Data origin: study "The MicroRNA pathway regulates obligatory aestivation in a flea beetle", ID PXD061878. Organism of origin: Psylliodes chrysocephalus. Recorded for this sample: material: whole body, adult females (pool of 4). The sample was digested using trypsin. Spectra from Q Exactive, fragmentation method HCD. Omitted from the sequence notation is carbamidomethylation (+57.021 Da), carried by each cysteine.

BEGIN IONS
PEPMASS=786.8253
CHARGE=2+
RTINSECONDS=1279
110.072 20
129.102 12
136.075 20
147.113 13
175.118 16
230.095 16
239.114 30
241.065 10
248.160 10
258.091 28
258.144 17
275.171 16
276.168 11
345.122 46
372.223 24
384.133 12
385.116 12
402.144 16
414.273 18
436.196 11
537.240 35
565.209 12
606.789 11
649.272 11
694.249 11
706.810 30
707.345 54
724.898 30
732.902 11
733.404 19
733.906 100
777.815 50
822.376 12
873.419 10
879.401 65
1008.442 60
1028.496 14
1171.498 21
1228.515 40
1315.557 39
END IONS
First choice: CPSGYEGDGITCTR - 0.99
Molecular formula: C62H97N19O25S2 | Theoretical neutral mass: 1571.6344 Da | Precursor mass error: +1.0 ppm | Intensity explained: 62% | Backbone bonds with an ion: 12 of 13 | Protein match: Cartilage oligomeric matrix protein (PSYICH_LOCUS14746, A0A9P0D3E7) | Protein positions: 366-379 | Neutral mass: 1571.636 Da | Residues the ladder does not order: G9-I10
Fragment matches:
879.401: y8
1008.442: y9
707.345: y6
777.815: precursor-18(2+)
345.122: b3
1228.515: y11
1315.557: y12
537.240: y4
706.810: y13(2+)
258.091: b2
1171.498: y10
136.075: immonium Y
402.144: b4
175.118: y1
230.095: a2
565.209: b5
384.133: b4-18
822.376: y7
436.196: y3
649.272: y12-18(2+)
694.249: b6
276.168: y2